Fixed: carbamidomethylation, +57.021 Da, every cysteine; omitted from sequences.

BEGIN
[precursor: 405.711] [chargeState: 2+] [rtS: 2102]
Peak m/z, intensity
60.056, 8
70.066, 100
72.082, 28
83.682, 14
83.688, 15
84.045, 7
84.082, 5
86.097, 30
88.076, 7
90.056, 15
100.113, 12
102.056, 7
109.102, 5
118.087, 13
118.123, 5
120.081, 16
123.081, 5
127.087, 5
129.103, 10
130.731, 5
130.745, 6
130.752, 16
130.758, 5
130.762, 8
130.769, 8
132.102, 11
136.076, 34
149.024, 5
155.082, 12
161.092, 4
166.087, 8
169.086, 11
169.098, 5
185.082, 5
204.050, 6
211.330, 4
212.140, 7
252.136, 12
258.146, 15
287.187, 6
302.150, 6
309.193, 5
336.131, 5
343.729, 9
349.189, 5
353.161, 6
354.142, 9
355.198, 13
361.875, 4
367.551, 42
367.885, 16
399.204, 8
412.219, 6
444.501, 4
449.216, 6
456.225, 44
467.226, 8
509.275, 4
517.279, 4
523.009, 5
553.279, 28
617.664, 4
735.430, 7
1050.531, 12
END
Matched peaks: immonium P 70.066; y1+ 90.056; immonium F 120.081; y2+ 161.092; int GPP 252.136; y3+ 258.146; b3+ 302.150; int PPGP 349.189; y4+ 355.198; b4+ 399.204; y5+ 412.219; b5+ 456.225; y6+ 509.275; int PPGPPA 517.279; b6+ 553.279
Proposed peptides:
  FGPPGPPAA [0.99]
Chemical formula: C39H55N9O10 | Theoretical neutral mass: 809.4072 Da | Explained intensity: 37% | Source protein: Inter-alpha-trypsin inhibitor heavy chain H4 (ITIH4, Q3T052) | Neutral mass: 809.407 Da | Order not fixed by the main ion series: F1-P3

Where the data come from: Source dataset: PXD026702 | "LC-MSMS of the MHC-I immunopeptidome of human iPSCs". Organism(s): Homo sapiens. Recorded for this sample: strain: hiPSC22; material: cells; treatment: interferon gamma; dose: 40 ng/mL; time: 72 hours; extract: MHC class I immunoprecipitation (W6/32). Enzyme: none (no digestion step). The instrument in this experiment was Q Exactive HF.